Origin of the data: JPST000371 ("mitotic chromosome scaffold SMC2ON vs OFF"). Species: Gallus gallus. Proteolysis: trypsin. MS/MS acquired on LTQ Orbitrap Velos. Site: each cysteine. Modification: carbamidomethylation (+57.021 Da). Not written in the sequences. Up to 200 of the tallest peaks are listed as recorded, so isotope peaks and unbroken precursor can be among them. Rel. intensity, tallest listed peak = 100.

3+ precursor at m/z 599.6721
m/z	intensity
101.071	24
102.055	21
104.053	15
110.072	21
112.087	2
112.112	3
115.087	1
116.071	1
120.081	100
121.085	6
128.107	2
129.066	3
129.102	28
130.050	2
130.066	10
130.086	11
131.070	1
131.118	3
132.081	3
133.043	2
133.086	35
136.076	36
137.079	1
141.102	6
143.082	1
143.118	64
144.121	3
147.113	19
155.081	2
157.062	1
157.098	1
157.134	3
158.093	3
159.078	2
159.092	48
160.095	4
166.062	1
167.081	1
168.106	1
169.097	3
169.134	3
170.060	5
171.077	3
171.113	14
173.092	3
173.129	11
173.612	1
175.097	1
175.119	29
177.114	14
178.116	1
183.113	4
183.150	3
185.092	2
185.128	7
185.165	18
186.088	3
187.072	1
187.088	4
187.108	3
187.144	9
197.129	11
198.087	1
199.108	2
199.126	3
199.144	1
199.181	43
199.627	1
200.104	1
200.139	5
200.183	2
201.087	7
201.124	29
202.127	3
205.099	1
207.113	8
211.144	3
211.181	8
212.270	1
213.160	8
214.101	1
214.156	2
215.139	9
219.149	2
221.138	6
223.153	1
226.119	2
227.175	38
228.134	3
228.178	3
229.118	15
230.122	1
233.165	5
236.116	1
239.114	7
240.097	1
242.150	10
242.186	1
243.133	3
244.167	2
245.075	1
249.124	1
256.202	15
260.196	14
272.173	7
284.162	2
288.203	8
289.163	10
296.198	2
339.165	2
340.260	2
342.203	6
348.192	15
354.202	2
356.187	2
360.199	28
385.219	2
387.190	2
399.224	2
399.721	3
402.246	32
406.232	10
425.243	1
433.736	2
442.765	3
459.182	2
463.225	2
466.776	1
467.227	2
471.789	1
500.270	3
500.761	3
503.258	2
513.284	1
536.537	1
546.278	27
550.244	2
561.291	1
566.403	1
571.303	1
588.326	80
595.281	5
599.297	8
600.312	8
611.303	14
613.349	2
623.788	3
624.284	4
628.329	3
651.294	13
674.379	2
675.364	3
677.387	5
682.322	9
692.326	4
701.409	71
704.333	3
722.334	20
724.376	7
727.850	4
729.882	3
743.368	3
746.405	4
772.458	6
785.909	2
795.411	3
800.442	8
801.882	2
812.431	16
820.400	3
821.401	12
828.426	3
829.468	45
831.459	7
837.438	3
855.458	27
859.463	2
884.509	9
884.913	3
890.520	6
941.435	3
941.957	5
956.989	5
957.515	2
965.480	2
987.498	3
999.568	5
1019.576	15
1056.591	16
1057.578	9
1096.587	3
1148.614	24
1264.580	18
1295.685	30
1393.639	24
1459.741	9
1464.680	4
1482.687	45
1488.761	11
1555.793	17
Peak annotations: immonium Q at 101.07, immonium E at 102.06, immonium R-NH3 at 112.09, y1-NH3 at 158.09, immonium W at 159.09, immonium W isotope at 160.10, y1 at 175.12, a2 at 199.18, b2 at 227.18, internal GGL at 228.13, b2 isotope at 228.18, y2 at 288.20, b3 at 340.26, y3-NH3 at 385.22, internal LGSE at 387.19, y3 at 402.25, y4-NH3 at 571.30, y4 at 588.33, y5 at 701.41, y6 at 829.47, b9 at 855.46, y8 at 999.57, y9 at 1056.59, y11-H2O at 1295.69
Top hit: ILLGSEQGGLQLWNIR
Confidence in the match: secure
Mods: none
Monoisotopic mass: 1795.9945 Da
Mass error: +0.0 ppm
Bond coverage: 11 of 15
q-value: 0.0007
Residues whose order the peaks leave open: G4-Q7